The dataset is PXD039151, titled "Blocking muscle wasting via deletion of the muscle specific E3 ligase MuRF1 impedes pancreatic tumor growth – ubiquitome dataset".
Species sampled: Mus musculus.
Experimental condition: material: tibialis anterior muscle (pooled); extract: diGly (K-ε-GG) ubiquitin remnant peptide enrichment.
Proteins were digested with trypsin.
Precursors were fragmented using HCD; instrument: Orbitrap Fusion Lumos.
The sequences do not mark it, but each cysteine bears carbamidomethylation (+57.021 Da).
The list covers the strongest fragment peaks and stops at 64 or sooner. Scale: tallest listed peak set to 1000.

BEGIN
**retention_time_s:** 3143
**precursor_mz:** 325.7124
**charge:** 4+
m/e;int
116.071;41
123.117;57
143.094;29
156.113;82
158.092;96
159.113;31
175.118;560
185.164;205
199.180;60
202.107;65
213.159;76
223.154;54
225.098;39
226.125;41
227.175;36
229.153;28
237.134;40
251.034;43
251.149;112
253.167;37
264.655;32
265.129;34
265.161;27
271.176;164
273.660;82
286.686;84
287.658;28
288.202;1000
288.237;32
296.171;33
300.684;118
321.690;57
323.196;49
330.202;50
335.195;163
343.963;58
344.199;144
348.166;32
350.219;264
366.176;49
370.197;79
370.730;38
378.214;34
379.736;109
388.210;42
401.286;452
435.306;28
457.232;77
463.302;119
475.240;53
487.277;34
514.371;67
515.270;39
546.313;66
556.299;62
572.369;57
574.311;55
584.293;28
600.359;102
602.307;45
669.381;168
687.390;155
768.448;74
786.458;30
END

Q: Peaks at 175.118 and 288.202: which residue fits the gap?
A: The step is 113.084; leucine or isoleucine (L/I) has residue mass 113.084 and matches it.

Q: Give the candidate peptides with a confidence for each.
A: IVHIHSVIILR
Chance of being right: 99%

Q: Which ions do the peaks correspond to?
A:
* 175.12 = y1
* 288.20 = y2
* 401.29 = y3
* 514.37 = y4
* 213.16 = b2
* 350.22 = b3
* 463.30 = b4
* 600.36 = b5
* 300.68 = b5++
* 687.39 = b6
* 344.20 = b6++
* 786.46 = b7
* 158.09 = y1-NH3
* 271.18 = y2-NH3
* 669.38 = b6-H2O
* 335.20 = b6-H2O++
* 768.45 = b7-H2O
* 185.16 = a2
* 435.31 = a4
* 572.37 = a5
* 199.18 = int(II-CO)
* 223.15 = int(HI-CO)
* 225.10 = int(HS)
* 227.18 = int(II)
* 237.13 = int(VH)
* 251.15 = int(HI)
* 388.21 = int(HIH)
* 475.24 = int(HIHS)
* 487.28 = int(VHIH)